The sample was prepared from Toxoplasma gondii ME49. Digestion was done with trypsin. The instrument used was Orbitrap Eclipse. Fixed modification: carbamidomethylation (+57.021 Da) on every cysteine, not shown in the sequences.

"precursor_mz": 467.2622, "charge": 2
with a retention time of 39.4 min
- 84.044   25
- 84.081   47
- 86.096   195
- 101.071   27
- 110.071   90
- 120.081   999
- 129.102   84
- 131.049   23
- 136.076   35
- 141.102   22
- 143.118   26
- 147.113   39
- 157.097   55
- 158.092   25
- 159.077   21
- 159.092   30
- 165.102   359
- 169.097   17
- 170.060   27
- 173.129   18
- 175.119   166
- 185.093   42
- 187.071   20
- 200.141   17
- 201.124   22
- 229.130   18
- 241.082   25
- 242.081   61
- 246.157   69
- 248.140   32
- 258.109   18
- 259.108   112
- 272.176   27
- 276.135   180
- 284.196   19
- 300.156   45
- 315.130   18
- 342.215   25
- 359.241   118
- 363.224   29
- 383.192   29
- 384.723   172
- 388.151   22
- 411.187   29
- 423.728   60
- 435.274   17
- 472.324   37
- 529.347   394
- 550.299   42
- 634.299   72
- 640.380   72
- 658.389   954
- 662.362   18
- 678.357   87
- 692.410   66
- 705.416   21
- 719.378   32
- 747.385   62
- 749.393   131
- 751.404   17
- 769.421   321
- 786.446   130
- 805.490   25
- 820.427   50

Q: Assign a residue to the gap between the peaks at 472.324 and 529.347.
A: Peak-to-peak difference 57.023; matches glycine (G), residue mass 57.021.

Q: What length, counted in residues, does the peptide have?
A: Residue count: 8.

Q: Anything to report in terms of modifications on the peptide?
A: The answer is no.

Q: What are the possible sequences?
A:
#1 FQEGLIAR, 0.99

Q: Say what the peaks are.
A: {"Imm-E-H2O": 84.044, "Imm-L/I": 86.096, "Imm-Q": 101.071, "Imm-F": 120.081, "y1-NH3": 158.092, "int(EG-CO)": 159.077, "y1": 175.119, "int(EG)": 187.071, "y2-NH3": 229.130, "y2": 246.157, "a2": 248.140, "int(QE)": 258.109, "b2-NH3": 259.108, "b2": 276.135, "int(GLI)": 284.196, "int(EGL)": 300.156, "int(QEG)": 315.130, "y3-NH3": 342.215, "y3": 359.241, "y7-H2O 2+": 384.723, "b3-NH3": 388.151, "y4": 472.324, "y5": 529.347, "y6-H2O": 640.380, "y6": 658.389, "y7-NH3": 769.421, "y7": 786.446}

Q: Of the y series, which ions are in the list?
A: y1, y2, y3, y4, y5, y6 and y7.